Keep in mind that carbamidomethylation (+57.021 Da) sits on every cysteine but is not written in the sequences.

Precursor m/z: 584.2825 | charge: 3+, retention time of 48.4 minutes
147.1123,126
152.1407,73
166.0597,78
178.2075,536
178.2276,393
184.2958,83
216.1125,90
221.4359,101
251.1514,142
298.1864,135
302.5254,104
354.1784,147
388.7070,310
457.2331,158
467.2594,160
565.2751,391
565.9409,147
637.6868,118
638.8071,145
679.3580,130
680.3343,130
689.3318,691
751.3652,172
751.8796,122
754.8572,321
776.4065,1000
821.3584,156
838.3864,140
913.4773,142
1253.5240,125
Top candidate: K[GG]MTFSEHPYNNLR
How sure: 0.99
Modifications: a diglycine remnant of ubiquitin on K1
Formula: C76H115N23O23S
Calculated mass: 1749.8257 Da
Precursor mass error: -0.0 ppm
Bond coverage: 7 of 12
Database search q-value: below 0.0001
Measured neutral mass: 1749.826 Da
Stretches of unproven order: S5-E6, Y9-R13
Labelled peaks: [(679.3580, "y(5)+"), (776.4065, "y(6)+ +P"), (388.7070, "y(6)++"), (913.4773, "y(7)+ +H"), (457.2331, "y(7)++"), (565.2751, "y(9)++ +SE"), (638.8071, "y(10)++ +F"), (689.3318, "y(11)++ +T"), (754.8572, "y(12)++ +M"), (838.3864, "b(6)+"), (680.3343, "y(11)-H2O++"), (821.3584, "b(6)-NH3+")]

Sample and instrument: The specimen is from Homo sapiens. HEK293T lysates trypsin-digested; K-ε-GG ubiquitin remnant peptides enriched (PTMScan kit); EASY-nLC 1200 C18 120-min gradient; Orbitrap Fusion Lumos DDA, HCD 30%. Sample conditions: strain: HEK293T; material: cells; genotype: mysterin RING finger mutant (H4014N) overexpression; extract: K-ε-GG ubiquitin remnant peptide enrichment. Enzymatic digestion was performed using trypsin. The measurements used Orbitrap Fusion Lumos as the mass spectrometer and HCD for fragmentation.